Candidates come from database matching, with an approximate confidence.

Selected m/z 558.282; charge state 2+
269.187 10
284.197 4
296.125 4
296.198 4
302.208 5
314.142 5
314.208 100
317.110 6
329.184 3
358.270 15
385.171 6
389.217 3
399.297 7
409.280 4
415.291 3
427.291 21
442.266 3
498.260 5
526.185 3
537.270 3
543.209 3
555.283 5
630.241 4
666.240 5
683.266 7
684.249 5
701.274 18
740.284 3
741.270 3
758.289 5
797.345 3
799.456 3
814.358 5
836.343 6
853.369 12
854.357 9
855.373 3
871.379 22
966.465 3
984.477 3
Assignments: y3+ +GLL 302.208 | y4+ +I 415.291 | y8+ 799.456 | b3+ +SDN 317.110 | b5+ +PE 543.209 | b6+ +S 630.241 | b7+ +A 701.274 | b8+ +I 814.358 | b9+ +G 871.379 | b10+ +L 984.477 | y3-H2O+ 284.197 | b5-NH3+ 526.185 | b7-H2O+ 683.266 | b7-NH3+ 684.249 | b9-H2O+ 853.369 | b9-NH3+ 854.357 | b10-H2O+ 966.465 | internal SAIG 329.184 | internal PESA 385.171 | internal PESAI 498.260
Suggested sequence: SDNPESAIGLL
Probability correct: 99%
Other candidates: none in contention
Mods: none; Chemical formula: C47H78N12O19; Calculated monoisotopic mass: 1114.5506 Da; Explained intensity: 38%; Bonds covered: 7 of 10; Protein's organism: Myxococcus xanthus; Observed mass: 1114.549 Da; Termini: one end was not made by the enzyme; Residues whose order the peaks leave open: S1-N3, P4-E5

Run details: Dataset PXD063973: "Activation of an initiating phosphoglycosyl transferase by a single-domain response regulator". Organism: Myxococcus xanthus DK 1622. The sample: strain: DK1622 background; material: cells. The protease used was trypsin. Tandem mass spectra were obtained on Orbitrap Exploris 480 by means of HCD fragmentation.